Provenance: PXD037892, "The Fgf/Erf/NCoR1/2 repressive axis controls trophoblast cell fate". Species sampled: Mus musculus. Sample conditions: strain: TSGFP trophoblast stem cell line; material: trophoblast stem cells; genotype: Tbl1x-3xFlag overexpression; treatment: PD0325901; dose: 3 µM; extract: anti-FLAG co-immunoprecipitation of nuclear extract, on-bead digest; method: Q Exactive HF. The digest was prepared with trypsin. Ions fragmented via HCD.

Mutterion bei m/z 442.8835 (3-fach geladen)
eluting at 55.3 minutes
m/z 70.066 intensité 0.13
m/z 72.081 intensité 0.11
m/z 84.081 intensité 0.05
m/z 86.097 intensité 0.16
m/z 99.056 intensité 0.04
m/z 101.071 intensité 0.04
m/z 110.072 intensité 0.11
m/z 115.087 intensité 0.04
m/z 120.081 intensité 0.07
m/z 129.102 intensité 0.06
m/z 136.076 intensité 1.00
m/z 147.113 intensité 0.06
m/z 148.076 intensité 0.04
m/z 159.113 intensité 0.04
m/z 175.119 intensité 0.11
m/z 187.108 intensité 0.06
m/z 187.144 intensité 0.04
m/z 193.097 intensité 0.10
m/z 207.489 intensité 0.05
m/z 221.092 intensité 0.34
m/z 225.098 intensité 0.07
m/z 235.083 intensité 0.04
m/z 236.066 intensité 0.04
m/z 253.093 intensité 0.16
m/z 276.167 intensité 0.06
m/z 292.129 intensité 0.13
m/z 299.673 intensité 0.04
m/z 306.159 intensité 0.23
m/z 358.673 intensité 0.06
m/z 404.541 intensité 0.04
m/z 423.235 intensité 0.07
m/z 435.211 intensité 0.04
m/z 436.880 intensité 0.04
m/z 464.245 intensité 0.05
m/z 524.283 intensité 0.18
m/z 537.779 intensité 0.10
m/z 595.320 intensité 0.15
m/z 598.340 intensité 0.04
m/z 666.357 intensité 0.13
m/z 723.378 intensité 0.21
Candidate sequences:
#1 DHFGRPPVDMR (fairly confident, 90%)
Modified residues: none
Precursor error: -0.9 ppm
Backbone bonds with an ion: 5 of 10
Protein: SR-related and CTD-associated factor 8 (Scaf8, Q6DID3)
Position in protein: 1056-1066
Taxon: Mus musculus
Peak identities:
immonium P: 70.066
immonium V: 72.081
immonium H: 110.072
immonium F: 120.081
y1: 175.119
a2: 225.098
b2-H2O: 235.083
b2: 253.093
y2: 306.159
y10(3+): 404.541
p-H2O(3+): 436.880
y8(2+): 464.245
y9(2+): 537.779
Probably mixed in: YGAATFTR (2+, m/z 443.73): b2 221.092, y2 276.167, b3 292.129, y3 423.235, y4 524.283, y5 595.320, y6 666.357, y7 723.378